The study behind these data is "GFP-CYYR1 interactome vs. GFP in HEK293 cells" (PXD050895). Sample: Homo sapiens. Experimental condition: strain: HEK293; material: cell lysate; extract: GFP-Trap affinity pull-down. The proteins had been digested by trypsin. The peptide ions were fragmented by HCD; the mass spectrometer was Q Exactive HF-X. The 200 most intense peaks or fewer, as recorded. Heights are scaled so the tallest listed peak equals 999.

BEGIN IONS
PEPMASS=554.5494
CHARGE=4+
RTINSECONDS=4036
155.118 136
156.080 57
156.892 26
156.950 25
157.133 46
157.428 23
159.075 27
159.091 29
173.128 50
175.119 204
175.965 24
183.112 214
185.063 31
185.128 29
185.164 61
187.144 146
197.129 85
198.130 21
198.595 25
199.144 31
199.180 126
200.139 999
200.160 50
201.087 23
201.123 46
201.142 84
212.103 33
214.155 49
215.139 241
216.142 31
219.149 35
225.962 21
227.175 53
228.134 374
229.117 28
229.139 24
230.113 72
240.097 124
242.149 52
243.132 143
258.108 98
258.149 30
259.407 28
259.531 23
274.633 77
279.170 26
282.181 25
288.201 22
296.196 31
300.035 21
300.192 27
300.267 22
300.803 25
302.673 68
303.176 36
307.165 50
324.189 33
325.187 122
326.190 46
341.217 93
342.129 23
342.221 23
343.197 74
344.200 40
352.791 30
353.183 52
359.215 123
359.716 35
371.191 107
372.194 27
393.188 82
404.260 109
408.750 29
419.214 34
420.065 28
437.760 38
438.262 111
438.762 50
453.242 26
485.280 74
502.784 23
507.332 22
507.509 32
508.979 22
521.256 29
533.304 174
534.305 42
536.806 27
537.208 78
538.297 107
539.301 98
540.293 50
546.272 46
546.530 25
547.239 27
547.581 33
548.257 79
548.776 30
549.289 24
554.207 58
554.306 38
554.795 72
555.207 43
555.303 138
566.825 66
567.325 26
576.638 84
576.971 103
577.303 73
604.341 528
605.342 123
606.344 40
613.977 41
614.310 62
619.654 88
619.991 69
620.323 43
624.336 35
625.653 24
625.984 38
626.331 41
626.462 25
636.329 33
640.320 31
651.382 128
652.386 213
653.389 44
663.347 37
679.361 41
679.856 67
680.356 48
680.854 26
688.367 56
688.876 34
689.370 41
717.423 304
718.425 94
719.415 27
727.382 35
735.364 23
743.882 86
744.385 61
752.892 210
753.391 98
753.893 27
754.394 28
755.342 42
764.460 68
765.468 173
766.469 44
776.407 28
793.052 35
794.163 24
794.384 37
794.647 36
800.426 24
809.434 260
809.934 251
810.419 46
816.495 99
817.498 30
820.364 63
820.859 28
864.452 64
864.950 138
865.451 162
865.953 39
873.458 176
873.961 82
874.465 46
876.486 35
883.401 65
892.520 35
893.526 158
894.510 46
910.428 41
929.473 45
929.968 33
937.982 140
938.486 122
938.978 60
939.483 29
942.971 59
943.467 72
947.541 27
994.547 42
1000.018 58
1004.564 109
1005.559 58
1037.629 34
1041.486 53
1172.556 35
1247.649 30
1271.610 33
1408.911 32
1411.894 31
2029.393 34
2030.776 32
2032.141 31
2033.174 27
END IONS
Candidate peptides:
* NLIEQLEQDKGMVIAETKR | very strong
Formula: C94H163N27O32S
Error: +0.3 ppm
Bond coverage: 16 of 18
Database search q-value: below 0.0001
Protein match: Golgin subfamily A member 4 (GOLGA4, Q13439)
Protein positions: 353-371
Species: Homo sapiens
Observed mass: 2214.168 Da
Ion assignments: 157.133: int IA-CO; 175.119: y(1); 185.128: int IA; 199.180: int LI-CO; 200.139: a(2); 201.087: int AE; 214.155: int QL-CO; 227.175: int LI; 228.134: b(2); 229.139: b(2) isotope; 230.113: int EQ-CO; 240.097: int EQ-H2O; 242.149: int QL; 243.132: int IE; 258.108: int EQ; 258.149: y(4)-H2O++; 302.673: y(5)++; 303.176: y(5)++ isotope; 324.189: b(3)-NH3; 341.217: b(3); 342.221: b(3) isotope; 344.200: int MVI; 353.183: int IEQ-H2O; 359.215: y(6)++; 359.716: y(6)++ isotope; 371.191: int IEQ; 372.194: int IEQ isotope; 404.260: y(3); 408.750: y(7)++; 502.784: y(9)++; 533.304: y(4); 534.305: y(4) isotope; 566.825: y(10)++; 567.325: y(10)++ isotope; 604.341: y(5); 605.342: y(5) isotope; 606.344: y(5) 2nd isotope; 624.336: y(11)++; 625.653: y(16)+++; 625.984: y(16)+++ isotope; 663.347: y(17)+++; 679.361: y(12)-H2O++; 679.856: y(12)-NH3++; 680.356: y(12)-NH3++ isotope; 680.854: y(12)-NH3++ 2nd isotope; 688.367: y(12)++; 717.423: y(6); 718.425: y(6) isotope; 743.882: y(13)-H2O++; 744.385: y(13)-H2O++ isotope; 752.892: y(13)++; 753.391: y(13)++ isotope; 753.893: y(13)++ 2nd isotope; 754.394: y(13)++ 3rd isotope; 800.426: y(14)-H2O++; 809.434: y(14)++; 809.934: y(14)++ isotope; 816.495: y(7); 817.498: y(7) isotope; 864.452: y(15)-H2O++; 864.950: y(15)-NH3++; 865.451: y(15)-NH3++ isotope; 865.953: y(15)-NH3++ 2nd isotope; 873.458: y(15)++; 873.961: y(15)++ isotope; 874.465: y(15)++ 2nd isotope; 929.473: y(16)-NH3++; 929.968: y(16)-NH3++ isotope; 937.982: y(16)++; 938.486: y(16)++ isotope; 947.541: y(8); 1004.564: y(9); 1005.559: y(9) isotope
Probable second peptide in the scan: LTQILSYLR, charge 2, m/z 553.83; its peaks: 215.139: b(2); 288.201: y(2); 343.197: b(3); 538.297: y(4); 651.382: y(5); 764.460: y(6); 892.520: y(7)